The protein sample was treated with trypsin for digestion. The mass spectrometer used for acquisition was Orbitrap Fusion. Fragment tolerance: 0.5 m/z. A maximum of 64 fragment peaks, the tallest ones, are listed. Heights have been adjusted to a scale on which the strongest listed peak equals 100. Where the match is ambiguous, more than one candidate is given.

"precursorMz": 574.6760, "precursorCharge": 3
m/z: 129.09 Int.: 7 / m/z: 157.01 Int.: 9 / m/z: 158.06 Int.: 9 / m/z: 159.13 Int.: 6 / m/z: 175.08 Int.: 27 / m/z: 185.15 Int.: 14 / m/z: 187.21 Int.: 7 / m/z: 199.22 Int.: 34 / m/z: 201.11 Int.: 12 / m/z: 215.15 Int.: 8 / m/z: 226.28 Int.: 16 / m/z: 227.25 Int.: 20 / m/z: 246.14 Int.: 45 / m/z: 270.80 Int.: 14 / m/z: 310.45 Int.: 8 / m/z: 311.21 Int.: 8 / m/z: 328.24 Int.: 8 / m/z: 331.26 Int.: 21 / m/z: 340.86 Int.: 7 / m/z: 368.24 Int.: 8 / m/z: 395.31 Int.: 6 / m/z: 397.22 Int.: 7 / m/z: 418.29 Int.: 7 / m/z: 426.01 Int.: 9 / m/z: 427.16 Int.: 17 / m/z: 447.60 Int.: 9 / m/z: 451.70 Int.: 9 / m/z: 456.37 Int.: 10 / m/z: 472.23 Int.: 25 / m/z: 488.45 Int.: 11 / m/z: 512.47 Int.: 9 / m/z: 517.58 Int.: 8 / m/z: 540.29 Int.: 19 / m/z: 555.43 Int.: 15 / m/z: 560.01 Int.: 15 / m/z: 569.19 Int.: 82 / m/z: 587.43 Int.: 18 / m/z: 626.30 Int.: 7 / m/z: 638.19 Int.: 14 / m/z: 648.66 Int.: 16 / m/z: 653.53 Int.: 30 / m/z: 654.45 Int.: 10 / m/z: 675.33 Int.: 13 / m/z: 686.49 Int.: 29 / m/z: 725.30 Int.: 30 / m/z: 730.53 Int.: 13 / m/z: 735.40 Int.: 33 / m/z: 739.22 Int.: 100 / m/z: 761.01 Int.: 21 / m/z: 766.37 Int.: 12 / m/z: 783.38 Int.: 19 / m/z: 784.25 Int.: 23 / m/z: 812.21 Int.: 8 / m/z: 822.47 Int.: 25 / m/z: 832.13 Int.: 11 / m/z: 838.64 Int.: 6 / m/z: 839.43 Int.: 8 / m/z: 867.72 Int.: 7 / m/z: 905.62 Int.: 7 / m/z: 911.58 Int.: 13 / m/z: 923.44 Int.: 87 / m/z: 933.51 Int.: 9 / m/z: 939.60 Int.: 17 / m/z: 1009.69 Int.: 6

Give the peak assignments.
| m/z | ion |
|---|---|
| 175.08 | y1 |
| 246.14 | y2 |
| 472.23 | y4 |
| 648.66 | y11^2 |
| 783.38 | y14^2 |
| 328.24 | b3 |
| 427.16 | b4 |
| 540.29 | b5 |
| 270.80 | b5^2 |
| 653.53 | b6 |
| 766.37 | b7 |
| 739.22 | b13^2 |
| 158.06 | y1-NH3 |
| 725.30 | y6-NH3 |
| 311.21 | b3-NH3 |
| 129.09 | a1 |
| 654.45 | b6 isotope |

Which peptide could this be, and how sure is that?
  RGNVLLITINRPEAR (secure)

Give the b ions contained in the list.
b3, b4, b5, b6, b7 and b13.

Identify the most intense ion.
Assignment for m/z 739.22: b13^2, i.e. the first 13 residues (RGNVLLITINRPE), charge 2+.